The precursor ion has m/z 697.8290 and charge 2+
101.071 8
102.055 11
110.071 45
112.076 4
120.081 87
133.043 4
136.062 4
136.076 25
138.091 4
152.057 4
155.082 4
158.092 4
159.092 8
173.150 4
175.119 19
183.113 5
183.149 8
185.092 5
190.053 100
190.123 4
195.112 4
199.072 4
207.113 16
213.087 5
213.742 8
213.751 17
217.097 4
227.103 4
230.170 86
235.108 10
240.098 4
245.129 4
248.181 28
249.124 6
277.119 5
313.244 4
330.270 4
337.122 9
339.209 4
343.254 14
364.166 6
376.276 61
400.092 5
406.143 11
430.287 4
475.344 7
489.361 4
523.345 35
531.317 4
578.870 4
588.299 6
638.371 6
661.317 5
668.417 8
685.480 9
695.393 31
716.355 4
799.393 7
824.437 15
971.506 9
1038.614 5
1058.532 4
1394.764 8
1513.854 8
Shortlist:
* [Acetyl]-M[Oxidation]FSFEGDFK[TMT6plex] | 0.99
PTMs: acetylation on the N-terminus, oxidation on M1 and a TMT 6/10/11-plex tag on K9
Formula: C62[13C]4H92N11[15N]O19S
Mass error: +0.5 ppm
Share of listed intensity explained: 59%
Source protein: Ubiquitin-protein ligase E3C (UBE3C, Q15386)
Measured neutral mass: 1393.643 Da
Peak annotations: y1 +K[TMT6plex] = 376.276, y2 +F = 523.345, y3 +D = 638.371, y4 +G = 695.393, y5 +E = 824.437, y6 +F = 971.506, y7 +S = 1058.532, b1 +[Acetyl]-M[Oxidation] = 190.053, b2 +F = 337.122, b3-H2O = 406.143, internal-FS-CO = 207.113, internal-FS-H2O = 217.097, internal-FS = 235.108, internal-FE-CO = 249.124, internal-FE = 277.119, Imm-E = 102.055, Imm-F = 120.081, whole tag = 230.170

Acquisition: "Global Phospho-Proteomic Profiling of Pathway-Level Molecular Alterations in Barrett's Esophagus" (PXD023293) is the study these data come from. This sample is of Homo sapiens origin. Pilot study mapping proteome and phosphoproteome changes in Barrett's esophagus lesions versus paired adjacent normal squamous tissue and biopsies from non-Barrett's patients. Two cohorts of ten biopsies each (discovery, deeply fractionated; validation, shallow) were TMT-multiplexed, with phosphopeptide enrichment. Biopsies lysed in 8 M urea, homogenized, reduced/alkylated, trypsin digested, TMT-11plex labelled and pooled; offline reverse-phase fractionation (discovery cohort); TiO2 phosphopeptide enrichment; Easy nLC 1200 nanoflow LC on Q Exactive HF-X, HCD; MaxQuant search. Conditions of this sample: material: esophageal biopsy; multiplexed: Barrett's esophagus, paired adjacent normal and non-Barrett's control biopsies. Protease for the digest: trypsin. What were the spectra measured on? Q Exactive HF-X. Processing: isotope clusters collapsed and converted to charge 1; other peaks left as measured.